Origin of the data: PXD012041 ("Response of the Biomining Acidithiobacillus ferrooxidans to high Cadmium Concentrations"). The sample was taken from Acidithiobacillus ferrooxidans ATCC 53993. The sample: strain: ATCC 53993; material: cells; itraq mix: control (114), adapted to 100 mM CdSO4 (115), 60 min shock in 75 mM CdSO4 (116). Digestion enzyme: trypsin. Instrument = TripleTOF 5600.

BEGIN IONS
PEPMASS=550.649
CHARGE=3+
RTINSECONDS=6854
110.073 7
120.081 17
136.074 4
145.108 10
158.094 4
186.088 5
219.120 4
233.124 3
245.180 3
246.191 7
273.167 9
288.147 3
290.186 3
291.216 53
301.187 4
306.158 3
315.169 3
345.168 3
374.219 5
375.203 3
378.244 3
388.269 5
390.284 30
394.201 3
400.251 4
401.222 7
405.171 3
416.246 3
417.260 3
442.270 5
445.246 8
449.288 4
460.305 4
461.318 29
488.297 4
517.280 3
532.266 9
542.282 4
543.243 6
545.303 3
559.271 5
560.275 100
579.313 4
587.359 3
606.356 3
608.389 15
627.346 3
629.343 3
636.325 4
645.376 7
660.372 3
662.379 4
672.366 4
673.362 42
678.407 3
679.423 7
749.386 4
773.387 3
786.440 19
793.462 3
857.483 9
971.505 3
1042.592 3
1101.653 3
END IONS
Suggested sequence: [iTRAQ4plex]-QTADILANAFAVK[iTRAQ4plex]
Confidence in the match: 99%
Molecular formula: C69[13C]6H124N18[15N]2O21
Share of listed intensity explained: 67%
Bond coverage: 12 of 12
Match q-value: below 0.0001
Source protein: Phosphohistidine phosphatase SixA (sixA, A0A2W1KL93)
Protein's organism: Acidithiobacillus ferrooxidans
Neutral mass: 1648.925 Da
Order not fixed by the main ion series: none
Peak identities: F immonium at 120.081 | whole tag at 145.108 | internal AN at 186.088 | b1 at 273.167 | y1 at 291.216 | b2 at 374.219 | y2 at 390.284 | a3 at 417.260 | b3 at 445.246 | y3 at 461.318 | b4-NH3 at 543.243 | b4 at 560.275 | y4 at 608.389 | b5 at 673.362 | y5 at 679.423 | b6 at 786.440 | y6 at 793.462 | b7 at 857.483